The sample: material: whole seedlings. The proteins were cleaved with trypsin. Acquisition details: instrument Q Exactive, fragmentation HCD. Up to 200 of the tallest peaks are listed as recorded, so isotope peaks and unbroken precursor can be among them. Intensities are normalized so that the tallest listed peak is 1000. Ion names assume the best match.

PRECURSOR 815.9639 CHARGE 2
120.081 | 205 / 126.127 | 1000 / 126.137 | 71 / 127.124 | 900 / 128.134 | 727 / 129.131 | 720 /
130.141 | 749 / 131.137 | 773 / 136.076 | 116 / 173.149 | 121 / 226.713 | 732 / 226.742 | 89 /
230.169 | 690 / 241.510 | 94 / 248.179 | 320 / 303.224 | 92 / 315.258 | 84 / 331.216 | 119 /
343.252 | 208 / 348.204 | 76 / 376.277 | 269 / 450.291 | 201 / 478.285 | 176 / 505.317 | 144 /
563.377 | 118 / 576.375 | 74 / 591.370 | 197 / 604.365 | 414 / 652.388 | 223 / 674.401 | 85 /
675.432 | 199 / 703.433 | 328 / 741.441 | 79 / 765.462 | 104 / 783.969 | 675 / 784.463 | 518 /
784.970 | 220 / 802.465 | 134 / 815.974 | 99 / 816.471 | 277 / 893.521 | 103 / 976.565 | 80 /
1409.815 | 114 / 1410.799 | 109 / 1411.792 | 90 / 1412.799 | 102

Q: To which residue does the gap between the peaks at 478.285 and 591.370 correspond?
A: Spacing 113.085 -> leucine or isoleucine (L/I), residue mass 113.084.

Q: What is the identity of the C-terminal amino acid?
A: Lysine (K).

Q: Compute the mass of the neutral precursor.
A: The expression (m/z − 1.00728) × 2 evaluates to 1629.913 Da.

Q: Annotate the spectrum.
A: 126.127: tag reporter | 127.124: tag reporter | 131.137: tag reporter | 130.141: tag reporter | 128.134: tag reporter | 129.131: tag reporter | 230.169: whole tag | 783.969: precursor-64^2 | 784.463: precursor-64^2 isotope | 376.277: y1 | 652.388: y3 | 784.970: precursor-64^2 2nd isotope | 120.081: immonium F | 450.291: a2 | 591.370: b3 | 478.285: b2 | 505.317: y2 | 802.465: b5-64 | 331.216: b1 | 563.377: a3 | 765.462: y4 | 893.521: y5 | 815.974: precursor^2 | 303.224: a1 | 674.401: b4-64 | 976.565: y6-64

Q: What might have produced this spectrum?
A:
1. [+229.1629]-TFLM[+15.9949]QLFEK[+229.1629]	0.99

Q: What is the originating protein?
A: Hydroxymethylglutaryl-CoA synthase (HMGS, P54873), residues 94 to 102 (shared; other genes: 1).